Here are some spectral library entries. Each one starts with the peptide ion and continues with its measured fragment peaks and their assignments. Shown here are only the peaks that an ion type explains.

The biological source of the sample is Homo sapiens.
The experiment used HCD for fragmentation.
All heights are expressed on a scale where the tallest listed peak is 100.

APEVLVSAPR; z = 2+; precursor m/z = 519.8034
141.103 / 26% a2+, 169.098 / 27% b2+, 175.120 / 5% y1+, 255.147 / 25% y2-NH3+
272.173 / 6% y2+, 280.131 / 4% b3-H2O+, 298.142 / 41% b3+, 326.173 / 31% int. PEV
343.209 / 13% y3+, 369.213 / 16% a4+, 397.210 / 13% b4+, 430.243 / 53% y4+
439.256 / 5% int. PEVL, 482.300 / 5% a5+, 484.286 / 19% y9++, 510.293 / 6% b5+
529.312 / 83% y5+, 538.322 / 6% int. PEVLV, 642.398 / 100% y6+, 741.465 / 60% y7+
852.504 / 4% y8-H2O+, 870.508 / 54% y8+
Confidence: 99%

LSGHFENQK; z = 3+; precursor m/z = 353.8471
110.072 / 83% immonium H, 120.082 / 58% immonium F, 129.103 / 70% y1-H2O+, 130.087 / 24% y1-NH3+
147.113 / 34% y1+, 167.093 / 5% int. GH-CO, 173.129 / 9% a2+, 195.089 / 25% int. GH
240.136 / 23% b3-H2O+, 249.124 / 11% int. FE-CO, 257.162 / 13% y2-H2O+, 258.146 / 31% b3+
264.110 / 33% int. SGH-H2O, 275.173 / 9% y2+, 277.120 / 10% int. FE, 282.121 / 71% int. SGH
285.135 / 20% int. HF, 372.191 / 10% y3-NH3+, 389.215 / 17% y3+, 393.183 / 15% b7++
401.698 / 93% y6++, 429.190 / 15% int. SGHF, 430.209 / 26% y7++, 464.720 / 16% y8-H2O++
465.216 / 18% y8-NH3++, 473.724 / 95% y8++, 500.252 / 5% y4-H2O+, 501.233 / 5% y4-NH3+
518.260 / 26% y4+, 648.298 / 17% y5-NH3+, 665.328 / 100% y5+
Confidence: 99%

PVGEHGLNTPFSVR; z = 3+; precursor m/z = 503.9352
110.073 / 12% immonium H, 120.083 / 6% immonium F, 169.135 / 30% a2+, 171.115 / 2% int. GL
175.121 / 16% y1+, 197.132 / 9% b2+, 260.632 / 8% b5++, 274.189 / 3% y2+
289.143 / 15% b6++, 303.176 / 26% y5++, 306.124 / 5% int. GEH-H2O, 324.133 / 8% int. GEH
344.197 / 3% y3-NH3+, 345.686 / 6% b7++, 361.223 / 17% y3+, 381.156 / 3% int. GEHG
402.708 / 15% b8++, 422.217 / 3% int. HGLN, 444.226 / 5% b9-H2O++, 453.233 / 3% b9++
497.935 / 7% parent-H2O+++, 498.263 / 5% parent-NH3+++, 508.294 / 31% y4+, 520.258 / 5% b5+
555.304 / 5% y10-H2O++, 555.799 / 5% y10-NH3++, 564.311 / 9% y10++, 577.276 / 9% b6+
588.321 / 6% y5-NH3+, 605.347 / 100% y5+, 648.333 / 6% y12-H2O++, 648.836 / 11% y12-NH3++
657.344 / 18% y12++, 662.366 / 5% a7+, 690.360 / 5% b7+, 697.873 / 5% y13-H2O++
706.394 / 14% y6+, 706.870 / 12% y13++, 804.404 / 13% b8+, 820.437 / 22% y7+
887.438 / 4% b9-H2O+, 905.451 / 5% b9+, 933.520 / 6% y8+, 972.534 / 2% y9-H2O+
990.549 / 14% y9+
Confidence: 99%